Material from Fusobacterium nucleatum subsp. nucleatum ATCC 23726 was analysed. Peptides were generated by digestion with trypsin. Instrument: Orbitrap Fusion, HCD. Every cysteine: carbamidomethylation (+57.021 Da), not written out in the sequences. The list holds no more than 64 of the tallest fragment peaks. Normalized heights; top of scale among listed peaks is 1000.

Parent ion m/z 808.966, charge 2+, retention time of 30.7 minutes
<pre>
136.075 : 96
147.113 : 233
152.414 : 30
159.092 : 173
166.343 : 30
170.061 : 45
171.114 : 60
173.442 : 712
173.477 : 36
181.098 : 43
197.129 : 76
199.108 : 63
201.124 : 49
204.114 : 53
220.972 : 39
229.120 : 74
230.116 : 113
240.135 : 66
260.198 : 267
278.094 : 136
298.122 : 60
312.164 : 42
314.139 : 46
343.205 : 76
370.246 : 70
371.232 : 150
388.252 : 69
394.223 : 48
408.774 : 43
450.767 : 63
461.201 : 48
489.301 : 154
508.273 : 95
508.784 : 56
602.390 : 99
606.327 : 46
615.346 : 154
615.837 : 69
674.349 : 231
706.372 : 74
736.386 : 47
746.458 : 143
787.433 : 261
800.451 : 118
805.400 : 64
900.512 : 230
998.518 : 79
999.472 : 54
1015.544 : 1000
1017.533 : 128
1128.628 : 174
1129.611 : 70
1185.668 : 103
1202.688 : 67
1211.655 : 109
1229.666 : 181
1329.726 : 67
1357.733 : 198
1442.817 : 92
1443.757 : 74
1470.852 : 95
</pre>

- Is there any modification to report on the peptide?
  Nope.

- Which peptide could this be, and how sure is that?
  RVTTSELLDITQLK 0.99

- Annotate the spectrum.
    147.113 y1
  201.124 int VT
  229.120 int LD
  230.116 int TQ
  260.198 y2
  370.246 y3-18
  371.232 y3-17
  388.252 y3
  394.223 b7^2+
  450.767 b8^2+
  489.301 y4
  508.273 b9^2+
  602.390 y5
  606.327 b11-18^2+
  615.346 b11^2+
  674.349 b6
  787.433 b7
  800.451 precursor-17^2+
  900.512 b8
  998.518 b9-17
  1015.544 b9
  1128.628 b10
  1211.655 b11-18
  1229.666 b11
  1357.733 b12
  1442.817 y13-18

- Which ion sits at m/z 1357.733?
  The peak at m/z 1357.733 comes from b12, that is, the first 12 residues (RVTTSELLDITQ), charge 1+.